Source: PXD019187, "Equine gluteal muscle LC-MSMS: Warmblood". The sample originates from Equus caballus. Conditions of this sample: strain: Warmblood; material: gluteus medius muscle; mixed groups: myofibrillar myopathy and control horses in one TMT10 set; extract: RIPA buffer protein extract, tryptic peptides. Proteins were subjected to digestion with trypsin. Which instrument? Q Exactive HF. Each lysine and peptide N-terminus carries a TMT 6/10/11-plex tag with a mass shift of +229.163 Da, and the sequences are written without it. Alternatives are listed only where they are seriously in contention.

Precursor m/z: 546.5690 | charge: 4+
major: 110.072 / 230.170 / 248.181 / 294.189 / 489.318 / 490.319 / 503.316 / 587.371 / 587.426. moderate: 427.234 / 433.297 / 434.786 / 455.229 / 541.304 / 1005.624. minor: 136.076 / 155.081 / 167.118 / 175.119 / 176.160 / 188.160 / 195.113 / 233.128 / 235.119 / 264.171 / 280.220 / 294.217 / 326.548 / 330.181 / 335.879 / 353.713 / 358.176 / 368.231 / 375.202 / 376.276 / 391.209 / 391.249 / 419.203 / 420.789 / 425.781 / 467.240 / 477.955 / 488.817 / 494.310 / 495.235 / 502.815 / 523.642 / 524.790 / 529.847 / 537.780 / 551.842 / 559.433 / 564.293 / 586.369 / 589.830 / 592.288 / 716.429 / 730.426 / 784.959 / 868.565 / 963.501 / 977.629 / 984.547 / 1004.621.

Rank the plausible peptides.
KPPSHPPPYHPGGK (near certain)

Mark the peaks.
110.072 immonium H, 136.076 immonium Y, 155.081 int. PG, 167.118 int. PP-CO, 195.113 int. PP, 230.170 cleaved tag, 235.119 int. HP, 294.189 y4++, 294.217 b1++, 335.879 b5+++, 358.176 int. PPY, 368.231 b6+++, 376.276 y1, 419.203 int. PPSH, 425.781 b4-H2O++, 433.297 y2, 434.786 b4++, 455.229 int. PPPY, 490.319 y3, 494.310 b5-H2O++, 495.235 int. PPYH, 503.316 b5++, 541.304 y8++, 551.842 b6++, 559.433 a1, 587.371 y4, 587.426 b1, 589.830 y9++, 592.288 int. PPPYH, 730.426 b9++, 868.565 b4, 977.629 a5, 984.547 y7, 1005.624 b5

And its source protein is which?
Dysferlin (DYSF, A0A9L0R8C2), residues 475 to 488.